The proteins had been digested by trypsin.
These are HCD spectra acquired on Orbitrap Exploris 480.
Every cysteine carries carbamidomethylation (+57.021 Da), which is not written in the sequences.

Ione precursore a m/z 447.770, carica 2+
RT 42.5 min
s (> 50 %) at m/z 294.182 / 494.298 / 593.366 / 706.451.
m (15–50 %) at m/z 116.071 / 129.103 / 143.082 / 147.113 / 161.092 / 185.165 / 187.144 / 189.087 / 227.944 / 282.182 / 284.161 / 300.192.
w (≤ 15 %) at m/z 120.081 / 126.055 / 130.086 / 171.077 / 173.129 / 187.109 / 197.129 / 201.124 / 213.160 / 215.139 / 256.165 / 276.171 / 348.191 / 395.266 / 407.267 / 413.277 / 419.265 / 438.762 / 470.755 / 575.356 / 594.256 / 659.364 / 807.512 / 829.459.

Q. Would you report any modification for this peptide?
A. No, none to report.

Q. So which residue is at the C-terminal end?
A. Lysine (K).

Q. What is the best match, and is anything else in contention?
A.
1) STIVSIFK (confidence 0.99)

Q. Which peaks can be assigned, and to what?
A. 147.113 = y1, 294.182 = y2, 407.267 = y3, 494.298 = y4, 593.366 = y5, 706.451 = y6, 189.087 = b2, 129.103 = y1-H2O, 130.086 = y1-NH3, 276.171 = y2-H2O, 575.356 = y5-H2O, 171.077 = b2-H2O, 284.161 = b3-H2O, 161.092 = a2, 438.762 = parent-H2O++, 173.129 = int. SI-CO, 185.165 = int. IV-CO, 187.109 = int. VS, 187.144 = int. TI-CO, 197.129 = int. TI-H2O, 201.124 = int. SI, 213.160 = int. IV, 215.139 = int. TI, 282.182 = int. IVS-H2O, 300.192 = int. IVS, 348.191 = int. SIF, 413.277 = int. IVSI, 120.081 = Imm-F

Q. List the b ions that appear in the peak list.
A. b2.

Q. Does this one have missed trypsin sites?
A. None.

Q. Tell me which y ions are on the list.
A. y1, y2, y3, y4, y5 and y6.